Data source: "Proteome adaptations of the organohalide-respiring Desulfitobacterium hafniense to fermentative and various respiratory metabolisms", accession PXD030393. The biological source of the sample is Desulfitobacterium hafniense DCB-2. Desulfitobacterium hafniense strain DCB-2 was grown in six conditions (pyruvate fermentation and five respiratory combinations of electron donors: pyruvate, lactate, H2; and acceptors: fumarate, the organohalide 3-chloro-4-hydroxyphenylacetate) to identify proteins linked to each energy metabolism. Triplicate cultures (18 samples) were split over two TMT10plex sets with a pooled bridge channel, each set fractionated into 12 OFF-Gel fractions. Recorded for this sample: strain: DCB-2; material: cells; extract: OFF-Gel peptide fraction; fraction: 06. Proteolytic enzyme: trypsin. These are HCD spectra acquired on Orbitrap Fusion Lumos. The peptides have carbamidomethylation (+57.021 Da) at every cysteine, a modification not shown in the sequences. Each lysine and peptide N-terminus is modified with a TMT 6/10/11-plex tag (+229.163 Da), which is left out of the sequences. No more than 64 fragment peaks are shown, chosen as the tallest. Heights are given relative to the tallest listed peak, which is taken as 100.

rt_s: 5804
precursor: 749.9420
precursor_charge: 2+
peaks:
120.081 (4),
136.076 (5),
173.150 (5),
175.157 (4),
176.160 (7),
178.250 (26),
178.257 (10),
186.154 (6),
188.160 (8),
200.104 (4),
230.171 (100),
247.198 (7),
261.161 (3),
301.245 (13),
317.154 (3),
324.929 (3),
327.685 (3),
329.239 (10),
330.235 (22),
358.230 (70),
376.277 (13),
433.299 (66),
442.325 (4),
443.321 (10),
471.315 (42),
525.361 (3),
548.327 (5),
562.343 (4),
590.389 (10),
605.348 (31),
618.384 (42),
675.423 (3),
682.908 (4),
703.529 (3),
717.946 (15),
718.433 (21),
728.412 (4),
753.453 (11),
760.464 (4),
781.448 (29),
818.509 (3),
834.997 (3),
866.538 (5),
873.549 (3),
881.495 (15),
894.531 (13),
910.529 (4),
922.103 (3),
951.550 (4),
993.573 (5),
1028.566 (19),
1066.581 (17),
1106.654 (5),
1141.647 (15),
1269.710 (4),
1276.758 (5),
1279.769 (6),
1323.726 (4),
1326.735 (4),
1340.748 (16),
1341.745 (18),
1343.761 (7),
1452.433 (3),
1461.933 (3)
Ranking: {"QLFYLGDGK": "firm, 99%"}
Modified residues: only the fixed ones
Elemental formula: C65[13C]8H113N13[15N]2O18
Precursor mass error: +6.5 ppm
Share of listed intensity explained: 70%
Bonds covered: 8 of 8
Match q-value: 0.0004
Source protein: Diguanylate cyclase (Dhaf_0567, B8FUY7)
Position in protein: 268-276
Protein's organism: Desulfitobacterium hafniense
Measured neutral mass: 1497.869 Da
Stretches of unproven order: none
Fragment matches:
- 120.081: immonium F
- 136.076: immonium Y
- 230.171: whole tag
- 261.161: internal-LF
- 330.235: a1
- 358.230: b1
- 376.277: y1
- 433.299: y2
- 443.321: a2
- 471.315: b2
- 548.327: y3
- 590.389: a3
- 605.348: y4
- 618.384: b3
- 718.433: y5
- 753.453: a4
- 781.448: b4
- 866.538: a5
- 881.495: y6
- 894.531: b5
- 951.550: b6
- 1028.566: y7
- 1066.581: b7
- 1141.647: y8